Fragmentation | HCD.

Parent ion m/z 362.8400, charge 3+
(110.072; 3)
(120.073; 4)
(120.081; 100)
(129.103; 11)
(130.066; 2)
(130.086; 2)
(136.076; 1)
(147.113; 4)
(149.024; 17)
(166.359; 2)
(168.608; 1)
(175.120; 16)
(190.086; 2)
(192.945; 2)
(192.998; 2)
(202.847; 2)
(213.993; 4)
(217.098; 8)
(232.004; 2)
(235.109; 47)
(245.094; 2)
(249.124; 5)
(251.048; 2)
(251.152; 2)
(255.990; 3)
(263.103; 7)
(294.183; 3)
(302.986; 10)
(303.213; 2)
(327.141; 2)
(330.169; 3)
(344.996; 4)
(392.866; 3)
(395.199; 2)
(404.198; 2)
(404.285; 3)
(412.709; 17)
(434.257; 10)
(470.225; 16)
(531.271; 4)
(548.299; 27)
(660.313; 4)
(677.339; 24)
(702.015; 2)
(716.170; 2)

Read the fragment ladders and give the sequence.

Precursor (3+) at m/z 362.8400: neutral mass 1085.498 Da.

The y ions, taken from the C-terminus, build up from water plus a proton (19.018):
y1 175.120: +156.102 = R
y2 303.213: +128.093 = K
y3 434.257: +131.044 = M
y4 548.299: +114.042 = N
y5 677.339: +129.040 = E
From the final y ion to the whole peptide (MH+): 409.17 = an unresolved gap

These steps get as far as [gap 409.17]ENMKR, leaving the gaps open.

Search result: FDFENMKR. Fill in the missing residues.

409.17 Da is FDF, whose residues add up to 409.164.
The peptide's calculated mass is 1085.496 Da.

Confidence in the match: high, 99%
What each peak is: {"120.081": "imm(F)", "175.120": "y1", "235.109": "a2", "245.094": "b2-H2O", "263.103": "b2", "303.213": "y2", "330.169": "y5-H2O^2+", "404.198": "y6-NH3^2+", "412.709": "y6^2+", "434.257": "y3", "470.225": "y7^2+", "531.271": "y4-NH3", "548.299": "y4", "660.313": "y5-NH3", "677.339": "y5"}